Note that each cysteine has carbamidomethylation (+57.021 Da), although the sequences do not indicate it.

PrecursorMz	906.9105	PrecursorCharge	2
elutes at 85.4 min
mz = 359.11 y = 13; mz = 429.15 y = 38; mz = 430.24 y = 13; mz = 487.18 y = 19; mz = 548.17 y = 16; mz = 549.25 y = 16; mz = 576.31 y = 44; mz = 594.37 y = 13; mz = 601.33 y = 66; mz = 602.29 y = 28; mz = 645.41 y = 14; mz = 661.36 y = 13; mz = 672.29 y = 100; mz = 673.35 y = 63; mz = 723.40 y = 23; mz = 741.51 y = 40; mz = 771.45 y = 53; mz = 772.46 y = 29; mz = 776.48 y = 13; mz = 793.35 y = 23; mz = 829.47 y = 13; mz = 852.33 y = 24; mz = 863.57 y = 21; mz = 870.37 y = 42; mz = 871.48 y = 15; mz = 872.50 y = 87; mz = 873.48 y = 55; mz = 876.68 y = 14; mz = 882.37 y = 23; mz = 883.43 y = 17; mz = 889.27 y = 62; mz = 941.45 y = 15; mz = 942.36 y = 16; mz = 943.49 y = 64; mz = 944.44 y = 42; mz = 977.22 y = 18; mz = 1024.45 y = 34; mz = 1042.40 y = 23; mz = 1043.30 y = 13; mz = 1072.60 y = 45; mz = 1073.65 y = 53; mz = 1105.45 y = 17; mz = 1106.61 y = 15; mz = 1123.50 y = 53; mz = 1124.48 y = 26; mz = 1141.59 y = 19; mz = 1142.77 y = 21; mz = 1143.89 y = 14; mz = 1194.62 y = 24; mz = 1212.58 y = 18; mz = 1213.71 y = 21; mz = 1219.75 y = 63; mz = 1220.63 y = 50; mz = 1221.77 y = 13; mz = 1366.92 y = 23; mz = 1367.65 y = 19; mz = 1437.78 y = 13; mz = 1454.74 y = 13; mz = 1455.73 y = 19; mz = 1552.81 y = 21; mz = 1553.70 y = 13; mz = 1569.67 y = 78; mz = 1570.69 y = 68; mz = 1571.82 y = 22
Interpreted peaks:
- y3 +DPK, 359.11
- y4 +A, 430.24
- y5 +G, 487.18
- y6 +N, 601.33
- y7 +A, 672.29
- y8 +V, 771.45
- y9 +T, 872.50
- y10 +A, 943.49
- y11 +E, 1072.60
- y12 +F, 1219.75
- y15 +ADF, 1552.81
- b5, 594.37
- b7 +FE, 870.37
- b8 +A, 941.45
- b9 +T, 1042.40
- b10 +V, 1141.59
- b11 +A, 1212.58
- b14 +NGA, 1454.74
- b15 +D, 1569.67
- b4-H2O, 429.15
- b5-H2O, 576.31
- b6-H2O, 723.40
- b7-H2O, 852.33
- b9-H2O, 1024.45
- b10-H2O, 1123.50
- b11-H2O, 1194.62
- y14^2 or b6, 741.51
- y6 iso1, 602.29
- y8 iso1, 772.46
- b7 iso1, 871.48
- y9 iso1, 873.48
- y10 iso1, 944.44
- b9 iso1, 1043.30
- b10-H2O iso1, 1124.48
- y12 iso1, 1220.63
- y15 iso1, 1553.70
- b15 iso1, 1570.69
Ranked matches:
#1 EMADFFEATVANGADPK (almost certain)
Mods: none
Formula: C79H117N19O28S
Monoisotopic mass: 1811.8036 Da
Matched intensity: 70%
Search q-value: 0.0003
From protein: Aspartyl/glutamyl-tRNA(Asn/Gln) amidotransferase subunit B (gatB, A0A7V9ZA53)
Location: 323-339
Neutral mass: 1811.806 Da
Stretches of unproven order: E1-M2, A3-F5, P16-K17

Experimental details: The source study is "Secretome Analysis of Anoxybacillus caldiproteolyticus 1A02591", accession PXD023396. Organism(s): Thermaerobacillus caldiproteolyticus. Experimental condition: strain: 1A02591; material: culture supernatant (secretome); medium: casein medium (0.3% casein, 0.2% yeast extract, artificial seawater, pH 7.5); time: 12 h growth at 55°C; extract: TCA/acetone precipitated proteins, trypsin digest; genome: JAEILW000000000. The proteins underwent trypsin digestion. Setup: LTQ Orbitrap Elite, CID. MS2 resolution: low (0.5 m/z tolerance).